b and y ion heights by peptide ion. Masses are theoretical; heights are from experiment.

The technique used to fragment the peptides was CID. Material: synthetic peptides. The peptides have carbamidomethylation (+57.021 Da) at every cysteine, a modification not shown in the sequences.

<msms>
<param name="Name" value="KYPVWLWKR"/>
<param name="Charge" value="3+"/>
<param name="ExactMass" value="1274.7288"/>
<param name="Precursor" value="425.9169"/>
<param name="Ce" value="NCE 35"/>
<peakList>
  <Peak Mz="175.119" abundance="3" assignment="y1"/>
  <Peak Mz="245.150" abundance="3" assignment="y3 2+"/>
  <Peak Mz="292.166" abundance="3" assignment="b2"/>
  <Peak Mz="301.692" abundance="5" assignment="y4 2+"/>
  <Peak Mz="303.214" abundance="5" assignment="y2"/>
  <Peak Mz="337.687" abundance="2" assignment="b5 2+"/>
  <Peak Mz="394.732" abundance="6" assignment="y5 2+"/>
  <Peak Mz="444.266" abundance="3" assignment="y6 2+"/>
  <Peak Mz="488.287" abundance="4" assignment="b4"/>
  <Peak Mz="489.293" abundance="22" assignment="y3"/>
  <Peak Mz="492.793" abundance="100" assignment="y7 2+"/>
  <Peak Mz="574.324" abundance="51" assignment="y8 2+"/>
  <Peak Mz="602.377" abundance="7" assignment="y4"/>
  <Peak Mz="674.366" abundance="5" assignment="b5"/>
  <Peak Mz="787.450" abundance="1" assignment="b6"/>
  <Peak Mz="788.457" abundance="9" assignment="y5"/>
</peakList>
</msms>

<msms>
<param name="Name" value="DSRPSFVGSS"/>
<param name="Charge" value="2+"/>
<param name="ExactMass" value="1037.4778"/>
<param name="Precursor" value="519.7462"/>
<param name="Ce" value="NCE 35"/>
<peakList>
  <Peak Mz="193.082" abundance="3" assignment="y2"/>
  <Peak Mz="203.066" abundance="3" assignment="b2"/>
  <Peak Mz="250.103" abundance="4" assignment="y3"/>
  <Peak Mz="349.172" abundance="6" assignment="y4"/>
  <Peak Mz="359.167" abundance="16" assignment="b3"/>
  <Peak Mz="395.198" abundance="2" assignment="b7 2+"/>
  <Peak Mz="418.717" abundance="2" assignment="y8 2+"/>
  <Peak Mz="423.709" abundance="5" assignment="b8 2+"/>
  <Peak Mz="456.220" abundance="2" assignment="b4"/>
  <Peak Mz="462.233" abundance="3" assignment="y9 2+"/>
  <Peak Mz="467.225" abundance="100" assignment="b9 2+"/>
  <Peak Mz="496.240" abundance="4" assignment="y5"/>
  <Peak Mz="543.252" abundance="1" assignment="b5"/>
  <Peak Mz="680.325" abundance="16" assignment="y7"/>
  <Peak Mz="690.321" abundance="12" assignment="b6"/>
  <Peak Mz="789.389" abundance="37" assignment="b7"/>
  <Peak Mz="846.410" abundance="14" assignment="b8"/>
  <Peak Mz="933.442" abundance="6" assignment="b9"/>
</peakList>
</msms>

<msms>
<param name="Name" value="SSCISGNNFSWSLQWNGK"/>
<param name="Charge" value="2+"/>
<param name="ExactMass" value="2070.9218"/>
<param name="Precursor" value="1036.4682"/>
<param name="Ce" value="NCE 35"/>
<peakList>
  <Peak Mz="318.177" abundance="7" assignment="y3"/>
  <Peak Mz="335.102" abundance="3" assignment="b3"/>
  <Peak Mz="448.186" abundance="5" assignment="b4"/>
  <Peak Mz="504.257" abundance="37" assignment="y4"/>
  <Peak Mz="535.218" abundance="4" assignment="b5"/>
  <Peak Mz="632.315" abundance="34" assignment="y5"/>
  <Peak Mz="706.282" abundance="4" assignment="b7"/>
  <Peak Mz="745.399" abundance="25" assignment="y6"/>
  <Peak Mz="812.879" abundance="4" assignment="y14 2+"/>
  <Peak Mz="820.325" abundance="6" assignment="b8"/>
  <Peak Mz="832.431" abundance="100" assignment="y7"/>
  <Peak Mz="869.421" abundance="9" assignment="y15 2+"/>
  <Peak Mz="949.436" abundance="32" assignment="y16 2+"/>
  <Peak Mz="967.394" abundance="18" assignment="b9"/>
  <Peak Mz="992.952" abundance="3" assignment="y17 2+"/>
  <Peak Mz="1018.510" abundance="63" assignment="y8"/>
  <Peak Mz="1054.426" abundance="5" assignment="b10"/>
  <Peak Mz="1105.542" abundance="69" assignment="y9"/>
  <Peak Mz="1240.505" abundance="20" assignment="b11"/>
  <Peak Mz="1252.611" abundance="27" assignment="y10"/>
  <Peak Mz="1327.537" abundance="6" assignment="b12"/>
  <Peak Mz="1366.654" abundance="21" assignment="y11"/>
  <Peak Mz="1440.621" abundance="13" assignment="b13"/>
  <Peak Mz="1480.697" abundance="9" assignment="y12"/>
  <Peak Mz="1537.718" abundance="29" assignment="y13"/>
  <Peak Mz="1568.680" abundance="22" assignment="b14"/>
  <Peak Mz="1624.750" abundance="44" assignment="y14"/>
  <Peak Mz="1737.834" abundance="12" assignment="y15"/>
  <Peak Mz="1754.759" abundance="12" assignment="b15"/>
  <Peak Mz="1868.802" abundance="9" assignment="b16"/>
  <Peak Mz="1925.823" abundance="3" assignment="b17"/>
</peakList>
</msms>

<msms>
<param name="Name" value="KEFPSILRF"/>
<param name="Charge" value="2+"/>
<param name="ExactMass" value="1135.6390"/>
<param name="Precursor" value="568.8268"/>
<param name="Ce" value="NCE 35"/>
<peakList>
  <Peak Mz="258.145" abundance="7" assignment="b2"/>
  <Peak Mz="322.187" abundance="3" assignment="y2"/>
  <Peak Mz="366.724" abundance="10" assignment="y6 2+"/>
  <Peak Mz="405.213" abundance="28" assignment="b3"/>
  <Peak Mz="435.271" abundance="6" assignment="y3"/>
  <Peak Mz="440.258" abundance="13" assignment="y7 2+"/>
  <Peak Mz="486.287" abundance="17" assignment="b8 2+"/>
  <Peak Mz="548.355" abundance="2" assignment="y4"/>
  <Peak Mz="635.388" abundance="10" assignment="y5"/>
  <Peak Mz="702.382" abundance="3" assignment="b6"/>
  <Peak Mz="732.440" abundance="100" assignment="y6"/>
  <Peak Mz="815.466" abundance="3" assignment="b7"/>
  <Peak Mz="879.509" abundance="82" assignment="y7"/>
  <Peak Mz="1008.551" abundance="62" assignment="y8"/>
</peakList>
</msms>

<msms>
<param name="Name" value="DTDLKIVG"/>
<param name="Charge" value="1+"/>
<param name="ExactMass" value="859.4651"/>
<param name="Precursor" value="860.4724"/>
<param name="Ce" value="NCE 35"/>
<peakList>
  <Peak Mz="332.109" abundance="13" assignment="b3"/>
  <Peak Mz="416.287" abundance="5" assignment="y4"/>
  <Peak Mz="445.193" abundance="21" assignment="b4"/>
  <Peak Mz="529.371" abundance="8" assignment="y5"/>
  <Peak Mz="573.288" abundance="16" assignment="b5"/>
  <Peak Mz="644.398" abundance="2" assignment="y6"/>
  <Peak Mz="686.372" abundance="92" assignment="b6"/>
  <Peak Mz="745.445" abundance="7" assignment="y7"/>
  <Peak Mz="785.440" abundance="100" assignment="b7"/>
</peakList>
</msms>

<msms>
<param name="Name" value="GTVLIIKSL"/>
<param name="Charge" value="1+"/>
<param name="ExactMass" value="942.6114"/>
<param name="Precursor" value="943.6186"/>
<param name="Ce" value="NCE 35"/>
<peakList>
  <Peak Mz="347.229" abundance="9" assignment="y3"/>
  <Peak Mz="371.229" abundance="18" assignment="b4"/>
  <Peak Mz="460.313" abundance="14" assignment="y4"/>
  <Peak Mz="484.313" abundance="58" assignment="b5"/>
  <Peak Mz="573.397" abundance="5" assignment="y5"/>
  <Peak Mz="597.397" abundance="47" assignment="b6"/>
  <Peak Mz="686.481" abundance="5" assignment="y6"/>
  <Peak Mz="725.492" abundance="9" assignment="b7"/>
  <Peak Mz="785.549" abundance="2" assignment="y7"/>
  <Peak Mz="812.524" abundance="100" assignment="b8"/>
</peakList>
</msms>